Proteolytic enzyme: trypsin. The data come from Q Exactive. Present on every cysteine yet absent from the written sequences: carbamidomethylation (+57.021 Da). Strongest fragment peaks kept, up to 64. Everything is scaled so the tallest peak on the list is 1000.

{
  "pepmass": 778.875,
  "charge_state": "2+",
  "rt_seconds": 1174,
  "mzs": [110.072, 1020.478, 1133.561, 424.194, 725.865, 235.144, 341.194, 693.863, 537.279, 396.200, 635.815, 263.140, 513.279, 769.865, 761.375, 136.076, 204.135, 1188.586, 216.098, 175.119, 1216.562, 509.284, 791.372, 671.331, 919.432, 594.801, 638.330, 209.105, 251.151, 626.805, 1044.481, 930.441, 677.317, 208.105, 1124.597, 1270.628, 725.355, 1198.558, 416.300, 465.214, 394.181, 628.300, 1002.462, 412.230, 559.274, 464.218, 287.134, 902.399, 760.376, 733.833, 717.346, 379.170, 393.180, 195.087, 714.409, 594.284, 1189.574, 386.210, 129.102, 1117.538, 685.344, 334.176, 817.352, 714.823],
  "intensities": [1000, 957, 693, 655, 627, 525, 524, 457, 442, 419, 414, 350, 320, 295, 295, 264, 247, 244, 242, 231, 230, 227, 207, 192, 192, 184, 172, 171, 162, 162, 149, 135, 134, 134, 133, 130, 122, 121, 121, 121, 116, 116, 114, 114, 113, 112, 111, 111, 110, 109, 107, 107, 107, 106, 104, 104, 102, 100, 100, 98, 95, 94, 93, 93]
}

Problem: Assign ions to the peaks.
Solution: 204.135 = y(2) +GK; 341.194 = y(3) +H; 412.230 = y(4) +A; 513.279 = y(5) +T; 628.300 = y(6) +D; 791.372 = y(7) +Y; 919.432 = y(8) +Q; 1020.478 = y(9) +T; 1133.561 = y(10) +L; 1270.628 = y(11) +H; 635.815 = y(11)^2+; 671.331 = y(12)^2+ +A; 216.098 = b(2) +TN; 287.134 = b(3) +A; 424.194 = b(4) +H; 537.279 = b(5) +L; 638.330 = b(6) +T; 1044.481 = b(9) +QYD; 1216.562 = b(11) +TA; 677.317 = b(12)^2+ +H; 129.102 = y(1)-H2O; 902.399 = y(8)-NH3; 1002.462 = y(9)-H2O; 626.805 = y(11)-H2O^2+; 1198.558 = b(11)-H2O; 396.200 = a(4); 509.284 = a(5); 769.865 = p-H2O^2+; 195.087 = HG internal; 209.105 = AH internal; 251.151 = HL internal; 393.180 = TQY internal; 110.072 = H immonium; 136.076 = Y immonium

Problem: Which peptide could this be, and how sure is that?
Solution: TNAHLTQYDTAHGK, probability 99%

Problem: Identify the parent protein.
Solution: Glyceraldehyde-3-phosphate dehydrogenase (gap, A0AA89CHA6, Burkholderia cepacia), residues 43 to 56; it is shared, with other genes numbering 3.